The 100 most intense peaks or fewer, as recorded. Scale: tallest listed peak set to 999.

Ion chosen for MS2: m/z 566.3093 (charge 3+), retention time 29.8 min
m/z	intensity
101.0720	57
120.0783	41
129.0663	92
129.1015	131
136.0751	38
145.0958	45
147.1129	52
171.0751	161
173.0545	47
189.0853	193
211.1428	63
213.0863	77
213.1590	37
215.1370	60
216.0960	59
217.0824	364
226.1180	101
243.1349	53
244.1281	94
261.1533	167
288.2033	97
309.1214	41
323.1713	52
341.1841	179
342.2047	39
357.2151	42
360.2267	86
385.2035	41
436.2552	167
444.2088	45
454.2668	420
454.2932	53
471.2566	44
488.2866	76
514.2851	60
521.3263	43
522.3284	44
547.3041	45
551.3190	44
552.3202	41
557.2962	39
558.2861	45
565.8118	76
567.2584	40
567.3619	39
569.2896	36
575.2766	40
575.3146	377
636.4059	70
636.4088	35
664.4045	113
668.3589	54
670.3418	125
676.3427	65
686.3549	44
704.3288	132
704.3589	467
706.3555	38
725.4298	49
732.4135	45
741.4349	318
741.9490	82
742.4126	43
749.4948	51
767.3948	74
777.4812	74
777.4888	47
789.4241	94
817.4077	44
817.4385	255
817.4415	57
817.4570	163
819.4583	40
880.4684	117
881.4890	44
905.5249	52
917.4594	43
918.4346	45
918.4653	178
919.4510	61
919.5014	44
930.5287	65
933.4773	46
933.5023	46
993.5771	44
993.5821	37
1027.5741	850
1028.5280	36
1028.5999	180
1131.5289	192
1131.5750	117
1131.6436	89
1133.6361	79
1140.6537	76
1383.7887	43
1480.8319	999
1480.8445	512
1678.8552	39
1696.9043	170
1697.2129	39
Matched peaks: y1+ = 147.11 | y2+ = 261.15 | y3+ = 360.23 | y4+ = 488.29 | y5+ = 575.31 | y6+ = 704.36 | y7+ = 817.44 | y8+ = 930.53 | y9+ = 1027.57 | y9++ = 514.29 | y10+ = 1140.65 | y12+ = 1383.79 | y13+ = 1480.83 | b2+ = 217.08 | b6+ = 670.34 | b7+ = 767.39 | b8+ = 880.47 | b9+ = 993.58 | y1-H2O+ = 129.10 | y2-NH3+ = 244.13 | y4-NH3+ = 471.26 | y5-H2O+ = 557.30 | y5-NH3+ = 558.29 | y6-H2O+ = 686.35 | y13-NH3++ = 732.41 | y14-H2O++ = 789.42 | a2+ = 189.09 | precursor+ = 1696.90 | int. LP = 211.14 | int. DP = 213.09 | int. LE-CO = 215.14 | int. SQ = 216.10 | int. LE = 243.13 | int. PDK = 341.18 | int. DKL = 357.22 | int. ESQV = 444.21 | int. PDKL = 454.27 | int. PDKLP = 551.32 | int. PDKLPL = 664.40 | int. PLLESQ = 668.36 | imm. Q = 101.07
Potential peptides:
- TDPDKLPLLESQVNK	0.99
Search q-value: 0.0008
Observed mass: 1695.906 Da

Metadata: The sample was sourced from Schistosoma haematobium. Conditions of this sample: strain: Egyptian strain. Digest: trypsin. Recorded on TripleTOF 5600.